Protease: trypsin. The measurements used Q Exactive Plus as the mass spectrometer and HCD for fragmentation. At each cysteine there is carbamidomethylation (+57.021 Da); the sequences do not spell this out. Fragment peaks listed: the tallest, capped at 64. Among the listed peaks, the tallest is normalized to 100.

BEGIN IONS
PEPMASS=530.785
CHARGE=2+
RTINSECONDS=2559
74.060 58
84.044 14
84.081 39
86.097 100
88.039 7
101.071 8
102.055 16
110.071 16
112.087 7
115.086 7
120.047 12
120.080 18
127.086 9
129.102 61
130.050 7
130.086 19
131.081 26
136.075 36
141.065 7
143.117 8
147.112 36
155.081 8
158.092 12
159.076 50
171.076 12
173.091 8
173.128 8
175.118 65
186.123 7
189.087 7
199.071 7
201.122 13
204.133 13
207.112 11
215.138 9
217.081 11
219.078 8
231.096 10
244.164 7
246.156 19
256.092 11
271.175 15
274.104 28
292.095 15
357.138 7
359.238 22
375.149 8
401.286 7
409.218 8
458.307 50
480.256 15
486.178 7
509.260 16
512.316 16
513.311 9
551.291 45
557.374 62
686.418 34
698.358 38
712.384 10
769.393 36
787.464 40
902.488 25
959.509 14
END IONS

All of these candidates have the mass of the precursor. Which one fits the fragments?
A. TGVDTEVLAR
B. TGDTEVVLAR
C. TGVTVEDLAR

Answer: B (TGDTEVVLAR). How many b and y ions does each candidate match? 8 for A, 13 for B and 7 for C.

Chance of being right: 99%
Peak assignments: 74.06 = a1 | 84.04 = imm. E-H2O | 86.10 = imm. L/I | 88.04 = imm. D | 102.06 = imm. E | 112.09 = imm. R-NH3 | 131.08 = a2 | 141.07 = b2-H2O | 158.09 = y1-NH3 | 159.08 = b2 | 175.12 = y1 | 189.09 = int DT-CO | 199.07 = int DT-H2O | 217.08 = int DT | 231.10 = int TE | 246.16 = y2 | 256.09 = b3-H2O | 274.10 = b3 | 357.14 = b4-H2O | 359.24 = y3 | 375.15 = b4 | 458.31 = y4 | 480.26 = y9²⁺ | 486.18 = b5-H2O | 557.37 = y5 | 686.42 = y6 | 787.46 = y7 | 902.49 = y8 | 959.51 = y9